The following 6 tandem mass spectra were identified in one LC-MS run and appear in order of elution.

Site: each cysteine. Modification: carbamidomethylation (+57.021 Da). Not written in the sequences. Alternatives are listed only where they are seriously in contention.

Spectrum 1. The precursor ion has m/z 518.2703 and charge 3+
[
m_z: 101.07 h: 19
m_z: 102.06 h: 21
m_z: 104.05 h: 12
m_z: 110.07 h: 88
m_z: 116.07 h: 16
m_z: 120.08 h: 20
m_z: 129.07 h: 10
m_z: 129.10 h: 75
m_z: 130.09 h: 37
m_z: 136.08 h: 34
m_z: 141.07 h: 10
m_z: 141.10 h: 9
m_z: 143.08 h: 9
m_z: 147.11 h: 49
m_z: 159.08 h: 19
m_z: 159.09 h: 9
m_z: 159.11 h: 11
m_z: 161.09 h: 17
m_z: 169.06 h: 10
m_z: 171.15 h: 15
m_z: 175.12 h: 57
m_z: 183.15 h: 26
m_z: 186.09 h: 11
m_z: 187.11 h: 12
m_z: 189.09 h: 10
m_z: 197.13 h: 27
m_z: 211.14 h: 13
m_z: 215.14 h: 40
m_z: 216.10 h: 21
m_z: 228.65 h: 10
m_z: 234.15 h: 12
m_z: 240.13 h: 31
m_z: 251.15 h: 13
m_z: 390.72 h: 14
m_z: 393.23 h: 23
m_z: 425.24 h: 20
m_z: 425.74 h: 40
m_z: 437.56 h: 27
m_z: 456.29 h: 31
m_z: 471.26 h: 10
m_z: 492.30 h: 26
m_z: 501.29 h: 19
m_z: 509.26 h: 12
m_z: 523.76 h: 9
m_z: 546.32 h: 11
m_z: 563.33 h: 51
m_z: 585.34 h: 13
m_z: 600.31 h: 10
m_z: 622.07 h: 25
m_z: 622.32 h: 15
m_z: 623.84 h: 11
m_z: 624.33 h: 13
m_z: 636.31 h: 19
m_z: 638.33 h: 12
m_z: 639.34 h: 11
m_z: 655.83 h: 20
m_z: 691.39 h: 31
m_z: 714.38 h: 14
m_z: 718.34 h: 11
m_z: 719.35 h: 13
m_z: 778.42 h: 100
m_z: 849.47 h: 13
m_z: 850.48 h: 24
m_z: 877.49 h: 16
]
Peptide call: GKGDLPEAAEEPALR (very likely)
Elemental formula: C66H109N19O24; Theoretical neutral mass: 1551.7893 Da; Intensity explained: 14%; Taxon: Mus musculus; Neutral mass: 1551.789 Da
Fragment assignments: 175.12 -> y1, 456.29 -> y4, 437.56 -> y12+++, 102.06 -> imm E, 655.83 -> y12++, 714.38 -> y6, 585.34 -> y5, 471.26 -> b5, 228.65 -> y4++

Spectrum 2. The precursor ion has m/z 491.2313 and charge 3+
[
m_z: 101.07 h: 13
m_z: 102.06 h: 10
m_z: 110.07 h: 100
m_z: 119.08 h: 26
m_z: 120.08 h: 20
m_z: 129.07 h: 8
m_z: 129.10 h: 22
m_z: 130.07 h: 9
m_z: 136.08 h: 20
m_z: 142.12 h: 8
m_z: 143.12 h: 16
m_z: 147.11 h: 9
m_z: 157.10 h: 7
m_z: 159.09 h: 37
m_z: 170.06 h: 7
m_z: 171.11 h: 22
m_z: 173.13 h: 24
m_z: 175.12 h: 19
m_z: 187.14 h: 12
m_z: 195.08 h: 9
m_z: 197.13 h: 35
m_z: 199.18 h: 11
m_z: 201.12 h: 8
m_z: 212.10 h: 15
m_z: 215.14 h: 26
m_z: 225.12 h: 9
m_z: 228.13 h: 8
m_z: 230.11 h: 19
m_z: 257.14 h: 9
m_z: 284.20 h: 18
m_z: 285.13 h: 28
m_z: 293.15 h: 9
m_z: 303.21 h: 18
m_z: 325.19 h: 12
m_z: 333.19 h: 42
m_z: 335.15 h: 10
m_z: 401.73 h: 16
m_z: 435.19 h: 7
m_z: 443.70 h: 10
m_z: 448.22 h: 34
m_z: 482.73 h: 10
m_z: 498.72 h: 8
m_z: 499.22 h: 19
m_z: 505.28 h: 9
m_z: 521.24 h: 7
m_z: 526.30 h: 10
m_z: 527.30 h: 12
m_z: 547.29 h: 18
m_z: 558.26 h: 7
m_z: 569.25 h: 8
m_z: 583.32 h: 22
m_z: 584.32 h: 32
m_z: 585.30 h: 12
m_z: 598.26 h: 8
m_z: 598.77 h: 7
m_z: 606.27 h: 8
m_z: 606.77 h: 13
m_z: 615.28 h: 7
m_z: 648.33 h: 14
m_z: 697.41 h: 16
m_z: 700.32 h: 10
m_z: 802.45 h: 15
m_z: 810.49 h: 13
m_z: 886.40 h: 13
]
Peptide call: ELNTQWDHICR (near certain)
Elemental formula: C62H94N20O20S; Theoretical neutral mass: 1470.6674 Da; Intensity explained: 37%; Neutral mass: 1470.672 Da
Fragment assignments: 110.07 -> imm H, 159.09 -> imm W, 448.22 -> y10+++, 215.14 -> a2, 175.12 -> y1, 499.22 -> y7-NH3++, 606.77 -> y9-NH3++, 101.07 -> imm Q, 886.40 -> y6, 585.30 -> y4, 102.06 -> a1, 700.32 -> y5, 335.15 -> y2, 443.70 -> y6++, 293.15 -> y4++, 225.12 -> b2-H2O, 498.72 -> y7-H2O++, 606.27 -> y9-H2O++, 558.26 -> y8++, 435.19 -> y6-NH3++, 615.28 -> y9++

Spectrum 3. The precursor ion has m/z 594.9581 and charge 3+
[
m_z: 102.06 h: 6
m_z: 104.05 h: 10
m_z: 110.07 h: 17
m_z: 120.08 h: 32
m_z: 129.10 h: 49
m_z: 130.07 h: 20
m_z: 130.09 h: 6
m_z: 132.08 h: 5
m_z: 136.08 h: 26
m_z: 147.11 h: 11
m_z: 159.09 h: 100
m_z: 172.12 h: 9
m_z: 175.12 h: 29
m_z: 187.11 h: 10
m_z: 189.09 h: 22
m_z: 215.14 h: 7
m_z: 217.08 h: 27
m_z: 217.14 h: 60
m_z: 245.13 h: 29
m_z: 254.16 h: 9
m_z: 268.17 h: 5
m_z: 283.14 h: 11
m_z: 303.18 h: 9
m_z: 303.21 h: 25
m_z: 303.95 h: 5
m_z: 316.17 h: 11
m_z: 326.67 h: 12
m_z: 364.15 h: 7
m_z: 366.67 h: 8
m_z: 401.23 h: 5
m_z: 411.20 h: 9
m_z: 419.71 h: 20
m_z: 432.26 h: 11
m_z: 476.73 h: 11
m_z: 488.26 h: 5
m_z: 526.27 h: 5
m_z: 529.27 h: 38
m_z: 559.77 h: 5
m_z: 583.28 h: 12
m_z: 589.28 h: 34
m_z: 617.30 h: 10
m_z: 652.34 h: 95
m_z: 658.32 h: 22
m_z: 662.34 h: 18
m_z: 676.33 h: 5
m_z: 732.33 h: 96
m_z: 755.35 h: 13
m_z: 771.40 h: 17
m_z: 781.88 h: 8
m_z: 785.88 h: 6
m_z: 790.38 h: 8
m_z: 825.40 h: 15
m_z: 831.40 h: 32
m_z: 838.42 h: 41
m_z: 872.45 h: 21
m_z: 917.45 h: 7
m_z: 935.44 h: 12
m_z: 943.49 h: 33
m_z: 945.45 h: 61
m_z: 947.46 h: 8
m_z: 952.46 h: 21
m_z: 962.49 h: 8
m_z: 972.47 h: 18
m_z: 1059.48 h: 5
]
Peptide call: RPFSEDVNWGYEKR (near certain)
Elemental formula: C80H115N23O24; Theoretical neutral mass: 1781.8485 Da; Intensity explained: 55%; Taxon: Mus musculus; Neutral mass: 1781.852 Da
Fragment assignments: 159.09 -> imm W, 732.33 -> b6, 652.34 -> y5, 945.45 -> b8, 838.42 -> y6, 589.28 -> precursor-NH3+++, 831.40 -> b7, 120.08 -> imm F, 175.12 -> y1, 136.08 -> imm Y, 303.21 -> y2, 952.46 -> y7, 419.71 -> y6++, 326.67 -> y5++, 935.44 -> y7-NH3, 432.26 -> y3, 476.73 -> y7++, 617.30 -> b5, 254.16 -> b2, 411.20 -> y6-NH3++, 366.67 -> b6++, 917.45 -> a8, 102.06 -> imm E, 526.27 -> y8++, 401.23 -> b3, 488.26 -> b4
Another precursor seems to contribute: SEFYADEISK, charge 2, m/z 594.78; its peaks: 147.11 -> y1, 217.08 -> b2, 364.15 -> b3, 662.34 -> y6, 825.40 -> y7, 972.47 -> y8

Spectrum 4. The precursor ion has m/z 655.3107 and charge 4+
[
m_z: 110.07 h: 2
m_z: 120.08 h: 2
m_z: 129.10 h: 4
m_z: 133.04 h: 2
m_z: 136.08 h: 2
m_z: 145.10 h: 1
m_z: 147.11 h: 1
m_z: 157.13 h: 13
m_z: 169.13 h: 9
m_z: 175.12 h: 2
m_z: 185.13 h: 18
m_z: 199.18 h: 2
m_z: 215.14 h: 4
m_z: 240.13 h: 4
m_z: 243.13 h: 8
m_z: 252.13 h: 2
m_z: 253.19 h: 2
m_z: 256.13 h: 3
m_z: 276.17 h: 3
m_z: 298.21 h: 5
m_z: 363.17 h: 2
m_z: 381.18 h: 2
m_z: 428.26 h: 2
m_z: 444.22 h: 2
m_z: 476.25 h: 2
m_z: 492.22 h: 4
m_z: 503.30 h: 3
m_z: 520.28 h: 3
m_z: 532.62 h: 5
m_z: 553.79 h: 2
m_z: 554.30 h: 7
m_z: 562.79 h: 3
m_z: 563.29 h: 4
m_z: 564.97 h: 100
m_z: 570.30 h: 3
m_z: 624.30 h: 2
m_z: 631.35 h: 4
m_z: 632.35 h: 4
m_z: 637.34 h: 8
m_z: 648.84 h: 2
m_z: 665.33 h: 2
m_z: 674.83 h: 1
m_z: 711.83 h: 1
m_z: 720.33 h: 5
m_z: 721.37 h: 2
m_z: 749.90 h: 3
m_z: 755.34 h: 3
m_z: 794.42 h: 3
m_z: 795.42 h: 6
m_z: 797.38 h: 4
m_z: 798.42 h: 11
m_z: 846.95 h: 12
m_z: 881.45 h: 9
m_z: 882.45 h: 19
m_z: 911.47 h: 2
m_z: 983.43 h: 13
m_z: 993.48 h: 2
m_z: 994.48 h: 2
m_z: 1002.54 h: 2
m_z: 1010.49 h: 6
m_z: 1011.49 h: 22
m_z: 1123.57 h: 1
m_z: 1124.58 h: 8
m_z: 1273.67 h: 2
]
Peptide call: KEPFYKVDGQSCPVPMMYQEGK (very likely)
Elemental formula: C116H176N28O35S3; Theoretical neutral mass: 2617.2015 Da; Intensity explained: 12%; Taxon: Mus musculus; Neutral mass: 2617.214 Da
Fragment assignments: 983.43 -> y8, 720.33 -> b12++, 129.10 -> y1-H2O, 492.22 -> y8++, 240.13 -> b2-H2O, 755.34 -> y6, 120.08 -> imm F, 133.04 -> imm C(cam), 136.08 -> imm Y, 624.30 -> y5, 665.33 -> b5, 711.83 -> b12-NH3++, 147.11 -> y1
Another precursor seems to contribute: ALIESYQNLTR, charge 2, m/z 654.35; its peaks: 175.12 -> y1, 185.13 -> b2, 276.17 -> y2, 298.21 -> b3, 503.30 -> y4, 631.35 -> y5, 794.42 -> y6, 881.45 -> y7, 1010.49 -> y8, 1123.57 -> y9

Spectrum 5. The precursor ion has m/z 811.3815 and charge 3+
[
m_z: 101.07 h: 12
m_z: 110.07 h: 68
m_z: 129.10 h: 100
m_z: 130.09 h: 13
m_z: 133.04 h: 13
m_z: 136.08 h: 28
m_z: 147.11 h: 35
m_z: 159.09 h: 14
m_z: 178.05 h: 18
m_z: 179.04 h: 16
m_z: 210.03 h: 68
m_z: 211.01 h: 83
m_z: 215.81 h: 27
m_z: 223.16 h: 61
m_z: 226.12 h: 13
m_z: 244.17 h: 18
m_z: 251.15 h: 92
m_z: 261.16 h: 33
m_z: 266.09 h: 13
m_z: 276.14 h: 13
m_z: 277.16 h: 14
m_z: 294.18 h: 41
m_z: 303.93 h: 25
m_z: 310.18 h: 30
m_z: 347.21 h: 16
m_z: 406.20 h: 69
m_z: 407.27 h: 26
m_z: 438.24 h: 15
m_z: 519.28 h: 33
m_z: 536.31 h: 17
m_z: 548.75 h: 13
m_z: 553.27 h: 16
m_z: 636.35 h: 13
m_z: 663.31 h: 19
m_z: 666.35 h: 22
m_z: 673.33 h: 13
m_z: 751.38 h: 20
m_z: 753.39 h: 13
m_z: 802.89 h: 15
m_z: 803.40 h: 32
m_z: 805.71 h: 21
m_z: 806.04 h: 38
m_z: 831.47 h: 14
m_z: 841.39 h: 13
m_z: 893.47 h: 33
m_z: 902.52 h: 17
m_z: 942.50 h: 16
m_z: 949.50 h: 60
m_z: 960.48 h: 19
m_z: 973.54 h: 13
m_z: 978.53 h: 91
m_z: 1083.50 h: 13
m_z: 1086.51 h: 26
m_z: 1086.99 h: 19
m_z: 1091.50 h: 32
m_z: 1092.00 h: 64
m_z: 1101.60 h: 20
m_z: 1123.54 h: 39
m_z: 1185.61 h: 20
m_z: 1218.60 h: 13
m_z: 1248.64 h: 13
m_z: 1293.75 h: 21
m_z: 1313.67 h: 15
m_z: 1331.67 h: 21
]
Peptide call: HLGQSLDCNANVYMRPWENK (very likely)
Elemental formula: C104H158N32O32S2; Theoretical neutral mass: 2431.1161 Da; Intensity explained: 42%; Neutral mass: 2431.123 Da
Fragment assignments: 129.10 -> y1-H2O, 251.15 -> b2, 110.07 -> imm H, 1092.00 -> y18++ iso1, 223.16 -> a2, 1123.54 -> y8, 806.04 -> precursor-NH3+++ iso1, 147.11 -> y1, 261.16 -> y2, 1091.50 -> y18++, 136.08 -> imm Y, 805.71 -> precursor-NH3+++, 751.38 -> b7, 960.48 -> y7, 553.27 -> y8-H2O++, 159.09 -> imm W, 548.75 -> b10++, 636.35 -> b6, 130.09 -> y1-NH3, 841.39 -> y13++, 673.33 -> y5, 133.04 -> imm C(cam), 101.07 -> imm Q

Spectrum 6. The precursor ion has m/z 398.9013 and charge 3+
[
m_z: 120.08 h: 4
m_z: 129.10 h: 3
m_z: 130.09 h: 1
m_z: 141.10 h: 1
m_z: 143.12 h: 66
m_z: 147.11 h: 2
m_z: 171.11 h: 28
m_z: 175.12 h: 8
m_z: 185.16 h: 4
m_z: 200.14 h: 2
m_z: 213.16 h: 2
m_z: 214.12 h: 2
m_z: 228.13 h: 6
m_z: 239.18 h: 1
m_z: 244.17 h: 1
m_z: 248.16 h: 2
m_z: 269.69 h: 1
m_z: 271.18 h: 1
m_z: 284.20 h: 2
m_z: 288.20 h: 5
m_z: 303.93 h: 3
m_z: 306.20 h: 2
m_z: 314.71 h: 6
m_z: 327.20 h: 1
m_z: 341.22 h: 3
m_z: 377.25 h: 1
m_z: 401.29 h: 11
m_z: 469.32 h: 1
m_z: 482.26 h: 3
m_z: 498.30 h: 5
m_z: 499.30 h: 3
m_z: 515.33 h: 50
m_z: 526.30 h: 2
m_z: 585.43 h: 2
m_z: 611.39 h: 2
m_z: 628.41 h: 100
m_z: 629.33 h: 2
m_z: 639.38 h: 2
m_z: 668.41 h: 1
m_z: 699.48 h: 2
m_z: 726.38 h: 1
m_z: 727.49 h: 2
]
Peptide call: LKNLPFSFTK (very likely)
Elemental formula: C58H91N13O14; Theoretical neutral mass: 1193.6808 Da; Intensity explained: 6%; Neutral mass: 1193.682 Da
Fragment assignments: 120.08 -> imm F, 482.26 -> y4, 129.10 -> y1-H2O, 147.11 -> y1, 629.33 -> y5, 248.16 -> y2, 130.09 -> y1-NH3, 469.32 -> b4, 726.38 -> y6

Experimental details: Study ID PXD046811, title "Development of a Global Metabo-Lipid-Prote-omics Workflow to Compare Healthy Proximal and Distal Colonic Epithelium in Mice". The sample was obtained from Mus musculus. Sample conditions: genotype: wild type; health: healthy. Enzyme used for proteolysis: trypsin. The mass spectrometer used was Q Exactive HF-X, with HCD as the fragmentation method.